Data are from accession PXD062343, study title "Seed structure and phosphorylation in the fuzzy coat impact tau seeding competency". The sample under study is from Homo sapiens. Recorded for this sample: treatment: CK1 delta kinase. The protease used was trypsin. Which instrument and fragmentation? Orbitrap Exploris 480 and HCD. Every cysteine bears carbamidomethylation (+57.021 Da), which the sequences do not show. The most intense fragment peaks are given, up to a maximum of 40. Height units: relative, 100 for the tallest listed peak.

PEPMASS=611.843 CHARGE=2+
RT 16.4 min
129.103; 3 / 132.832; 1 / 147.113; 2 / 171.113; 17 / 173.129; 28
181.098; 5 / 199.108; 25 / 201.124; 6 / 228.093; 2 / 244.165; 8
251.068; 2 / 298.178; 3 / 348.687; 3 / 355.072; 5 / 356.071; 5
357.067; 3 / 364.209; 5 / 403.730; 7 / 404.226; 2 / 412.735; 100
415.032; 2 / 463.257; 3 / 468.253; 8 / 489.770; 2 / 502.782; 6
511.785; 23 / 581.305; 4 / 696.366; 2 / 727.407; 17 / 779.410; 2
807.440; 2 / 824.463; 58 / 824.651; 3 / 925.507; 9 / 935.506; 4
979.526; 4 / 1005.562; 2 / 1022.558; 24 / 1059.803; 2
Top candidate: SLPTPPTREPK 99%
Calculated monoisotopic mass: 1221.6717 Da
Intensity explained: 88%
Backbone bonds with an ion: 6 of 10
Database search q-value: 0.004
Protein match: Microtubule-associated protein tau (MAPT, P10636)
Location: 531-541
Observed mass: 1221.671 Da
Peptide ends: one end was not made by the enzyme
Residues whose order the peaks leave open: S1-L2, P6-E9
Assigned peaks: y1-H2O (129.103) | y1 (147.113) | int(PT-CO) (171.113) | a2 (173.129) | int(PT-H2O) (181.098) | int(PT) (199.108) | b2 (201.124) | y2 (244.165) | b3 (298.178) | y6^2 (364.209) | y7-H2O^2 (403.730) | y7-NH3^2 (404.226) | y7^2 (412.735) | y8^2 (463.257) | y9-H2O^2 (502.782) | y9^2 (511.785) | int(PPTRE) (581.305) | y6 (727.407) | y7-NH3 (807.440) | y7 (824.463) | y8 (925.507) | b9 (979.526) | y9 (1022.558)